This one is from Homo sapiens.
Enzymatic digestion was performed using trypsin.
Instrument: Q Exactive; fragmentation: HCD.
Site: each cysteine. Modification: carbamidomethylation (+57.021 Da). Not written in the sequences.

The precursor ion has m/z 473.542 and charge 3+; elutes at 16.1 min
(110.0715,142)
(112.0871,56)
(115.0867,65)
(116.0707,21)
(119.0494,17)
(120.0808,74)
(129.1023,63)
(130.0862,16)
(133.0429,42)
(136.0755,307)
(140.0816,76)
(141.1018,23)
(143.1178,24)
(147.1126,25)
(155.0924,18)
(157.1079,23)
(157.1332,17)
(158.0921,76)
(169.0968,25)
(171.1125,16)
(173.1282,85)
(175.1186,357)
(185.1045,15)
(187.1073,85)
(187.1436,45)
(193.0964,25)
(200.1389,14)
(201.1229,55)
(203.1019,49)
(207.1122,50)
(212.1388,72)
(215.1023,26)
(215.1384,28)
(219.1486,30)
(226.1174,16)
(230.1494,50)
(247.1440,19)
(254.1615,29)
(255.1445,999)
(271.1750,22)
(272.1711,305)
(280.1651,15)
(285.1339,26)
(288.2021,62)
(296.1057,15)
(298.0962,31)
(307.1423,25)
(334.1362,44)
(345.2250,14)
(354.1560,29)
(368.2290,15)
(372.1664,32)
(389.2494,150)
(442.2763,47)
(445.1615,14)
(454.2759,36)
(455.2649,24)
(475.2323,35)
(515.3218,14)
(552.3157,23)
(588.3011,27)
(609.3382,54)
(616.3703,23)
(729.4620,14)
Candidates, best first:
1. SFHCYDGYTLR - firm, 99%
Mods: only the fixed ones; Monoisotopic mass: 1417.6085 Da; Share of listed intensity explained: 35%; Cleavages seen: 6 of 10; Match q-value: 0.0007; Specificity: one end was not made by the enzyme
What each peak is: {"110.0715": "H immonium", "112.0871": "R-NH3 immonium", "120.0808": "F immonium", "133.0429": "C(cam) immonium", "136.0755": "Y immonium", "157.1079": "y1-H2O", "158.0921": "y1-NH3", "175.1186": "y1", "207.1122": "a2", "271.1750": "y2-NH3", "288.2021": "y2", "354.1560": "b3-H2O", "372.1664": "b3", "389.2494": "y3", "445.1615": "int. FHC", "552.3157": "y4", "609.3382": "y5"}